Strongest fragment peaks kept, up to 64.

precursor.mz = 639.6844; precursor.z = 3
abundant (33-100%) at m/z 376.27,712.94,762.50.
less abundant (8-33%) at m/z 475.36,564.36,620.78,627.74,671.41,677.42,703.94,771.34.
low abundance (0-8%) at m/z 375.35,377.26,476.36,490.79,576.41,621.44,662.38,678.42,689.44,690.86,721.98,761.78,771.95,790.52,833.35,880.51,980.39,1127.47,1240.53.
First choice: (tmt)-FVNSTGYLTEAEK(tmt) - fairly high, 90%
PTMs: a TMT 6/10/11-plex tag on the N-terminus and a TMT 6/10/11-plex tag on K13
Elemental formula: C81[13C]8H139N17[15N]2O27
Backbone bonds with an ion: 3 of 12
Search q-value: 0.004
Protein match: Formylglycine-generating enzyme (SUMF1, Q8NBK3)
Taxon: Homo sapiens
Observed mass: 1916.031 Da
Order not shown by the fragments: F1-S4, T5-E10, A11-E12
Ion assignments:
y1 376.27
b7-H2O++ 490.79
y3 576.41
y9++ 620.78
b10-H2O++ 662.38
b10++ 671.41
b4 677.42
b4 M+1 678.42
b12-H2O++ 762.50
b12++ or y12++ 771.34

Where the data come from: The sample was sourced from Homo sapiens. Recorded for this sample: run type: fraction series; strain: Jurkat; material: cells; health: T-cell acute lymphoblastic leukemia cell line; time: 4 hours; tmt channels: vehicle (DMSO) x3, ALV1 1 µM, ALV2 1 µM; fraction: 1. Digestion of the proteins employed trypsin. Spectra were recorded on Orbitrap Fusion Lumos using CID fragmentation. MS2 resolution: low (0.5 m/z tolerance).